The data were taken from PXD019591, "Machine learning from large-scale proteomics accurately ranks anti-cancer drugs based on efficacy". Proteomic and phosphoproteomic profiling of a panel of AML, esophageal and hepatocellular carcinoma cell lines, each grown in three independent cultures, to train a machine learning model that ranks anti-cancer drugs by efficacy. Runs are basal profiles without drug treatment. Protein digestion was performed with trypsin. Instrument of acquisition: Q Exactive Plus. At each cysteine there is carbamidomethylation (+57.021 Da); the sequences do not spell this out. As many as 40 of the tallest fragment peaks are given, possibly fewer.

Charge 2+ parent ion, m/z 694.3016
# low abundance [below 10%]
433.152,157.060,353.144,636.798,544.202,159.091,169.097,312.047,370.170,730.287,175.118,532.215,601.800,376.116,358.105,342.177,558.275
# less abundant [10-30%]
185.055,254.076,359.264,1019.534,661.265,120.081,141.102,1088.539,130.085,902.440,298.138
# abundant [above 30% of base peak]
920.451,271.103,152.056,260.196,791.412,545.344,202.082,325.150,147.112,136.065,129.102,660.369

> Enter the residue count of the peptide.
Residues: 11.

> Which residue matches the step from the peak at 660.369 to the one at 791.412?
A residue mass of 131.040, that of methionine (M), matches the observed gap of 131.043.

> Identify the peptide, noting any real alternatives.
SNS[+79.9663]VEMDWVLK (confidence 0.99)

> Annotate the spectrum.
920.451 y7, 271.103 b3-H3PO4, 260.196 y2, 791.412 y6, 545.344 y4, 202.082 b2, 147.112 y1, 129.102 y1-H2O, 660.369 y5, 185.055 b2-NH3, 359.264 y3, 1088.539 y9-H3PO4, 130.085 y1-NH3, 902.440 y7-H2O, 433.152 int MDW, 159.091 W immonium, 370.170 b4-H3PO4, 601.800 y10-H3PO4++, 376.116 int EMD, 358.105 int EMD-H2O

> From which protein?
Heterogeneous nuclear ribonucleoprotein H2 (HNRNPH2, P55795), residues 88 to 98.